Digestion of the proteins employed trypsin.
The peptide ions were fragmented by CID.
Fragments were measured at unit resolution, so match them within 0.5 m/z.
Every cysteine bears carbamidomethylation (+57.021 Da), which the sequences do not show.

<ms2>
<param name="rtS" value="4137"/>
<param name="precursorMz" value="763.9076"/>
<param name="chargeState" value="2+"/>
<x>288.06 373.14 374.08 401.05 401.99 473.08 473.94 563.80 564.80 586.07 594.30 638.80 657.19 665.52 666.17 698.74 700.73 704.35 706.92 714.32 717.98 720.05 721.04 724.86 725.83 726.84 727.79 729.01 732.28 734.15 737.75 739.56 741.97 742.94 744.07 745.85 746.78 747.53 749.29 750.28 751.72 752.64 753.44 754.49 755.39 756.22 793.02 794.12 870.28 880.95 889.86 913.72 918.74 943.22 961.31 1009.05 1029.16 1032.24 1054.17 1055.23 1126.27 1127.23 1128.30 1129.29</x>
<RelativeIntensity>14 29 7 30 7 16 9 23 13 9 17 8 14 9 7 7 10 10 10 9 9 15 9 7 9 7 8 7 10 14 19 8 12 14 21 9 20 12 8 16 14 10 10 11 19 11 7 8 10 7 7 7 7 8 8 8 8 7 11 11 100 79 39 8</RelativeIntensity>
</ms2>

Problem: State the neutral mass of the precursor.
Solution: Computed: 1525.801 Da. Method: (m/z − 1.00728) × 2.

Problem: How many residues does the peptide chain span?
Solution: The peptide is 15 residues long.

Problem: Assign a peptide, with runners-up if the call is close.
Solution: VMGIPCLVAIGPDGK
Certainty: 0.99
Close rivals: none

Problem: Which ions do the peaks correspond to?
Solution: [(1126.27, "y(11)"), (1127.23, "y(11) iso1"), (401.05, "b(4)"), (373.14, "a(4)"), (563.80, "y(11)²⁺"), (473.08, "y(5)"), (288.06, "b(3)"), (657.19, "y(7)"), (870.28, "b(8)"), (714.32, "y(14)²⁺"), (586.07, "y(6)"), (401.99, "b(4) iso1")]

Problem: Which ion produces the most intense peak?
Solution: It is y(11) at m/z 1126.27: the last 11 residues (PCLVAIGPDGK), charge 1+.

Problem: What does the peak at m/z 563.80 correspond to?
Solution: The peak at m/z 563.80 is assigned to y(11)²⁺, which represents the last 11 residues (PCLVAIGPDGK), charge 2+.